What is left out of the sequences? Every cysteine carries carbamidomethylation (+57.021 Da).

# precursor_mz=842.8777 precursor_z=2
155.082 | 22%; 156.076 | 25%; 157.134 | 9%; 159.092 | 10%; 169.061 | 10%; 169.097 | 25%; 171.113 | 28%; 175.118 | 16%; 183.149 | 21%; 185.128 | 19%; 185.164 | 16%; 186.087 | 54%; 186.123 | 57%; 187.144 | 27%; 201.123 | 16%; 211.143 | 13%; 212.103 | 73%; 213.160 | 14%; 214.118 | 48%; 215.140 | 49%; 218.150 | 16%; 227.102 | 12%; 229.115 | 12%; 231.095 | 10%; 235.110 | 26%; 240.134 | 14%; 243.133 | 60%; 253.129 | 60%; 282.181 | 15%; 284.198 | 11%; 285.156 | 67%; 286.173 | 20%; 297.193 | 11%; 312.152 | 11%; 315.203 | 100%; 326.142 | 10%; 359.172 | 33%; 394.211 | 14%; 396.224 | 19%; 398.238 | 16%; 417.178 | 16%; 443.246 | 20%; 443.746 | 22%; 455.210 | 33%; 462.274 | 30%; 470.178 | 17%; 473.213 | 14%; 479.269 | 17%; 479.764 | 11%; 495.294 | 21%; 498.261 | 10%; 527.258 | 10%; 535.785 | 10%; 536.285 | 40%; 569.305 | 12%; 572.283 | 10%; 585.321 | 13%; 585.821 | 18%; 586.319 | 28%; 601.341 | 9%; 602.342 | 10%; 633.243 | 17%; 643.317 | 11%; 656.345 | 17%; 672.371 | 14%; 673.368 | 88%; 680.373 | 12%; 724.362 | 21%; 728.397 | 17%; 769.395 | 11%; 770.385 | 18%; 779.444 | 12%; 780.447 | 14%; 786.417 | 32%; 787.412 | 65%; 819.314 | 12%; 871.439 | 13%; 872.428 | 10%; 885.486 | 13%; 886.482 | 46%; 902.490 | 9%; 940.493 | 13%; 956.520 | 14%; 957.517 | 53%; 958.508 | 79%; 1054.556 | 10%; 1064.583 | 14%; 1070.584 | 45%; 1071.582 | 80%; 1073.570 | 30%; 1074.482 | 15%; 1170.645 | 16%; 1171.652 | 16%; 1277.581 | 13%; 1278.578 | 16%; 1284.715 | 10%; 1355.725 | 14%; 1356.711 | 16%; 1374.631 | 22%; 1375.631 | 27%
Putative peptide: IEVTEFFWYGCPH
Confidence: high
Elemental formula: C81H105N17O21S
Theoretical neutral mass: 1683.7392 Da
Precursor mass error: +1.0 ppm
Bonds covered: 8 of 12
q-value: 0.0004
From protein: Thiol:disulfide interchange protein (dsbA, Q1LS92)
Residues: 48-60
Species: Cupriavidus metallidurans
Observed mass: 1683.741 Da
Specificity: one end was not made by the enzyme
Residues the ladder does not order: I1-E2, V3-T4, G10-C11
What each peak is: y1 156.076, Imm-W 159.092, a2 215.140, b2 243.133, y2 253.129, b4 443.246, y4 470.178, b5 572.283, y5 633.243, y6 819.314

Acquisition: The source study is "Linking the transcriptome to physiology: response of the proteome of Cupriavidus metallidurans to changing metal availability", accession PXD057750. The sample was prepared from Cupriavidus metallidurans CH34. The sample: medium: Tris-buffered mineral salt medium with sodium gluconate. Proteins were proteolysed with trypsin. The mass spectrometer used was Orbitrap Exploris 480, with HCD as the fragmentation method.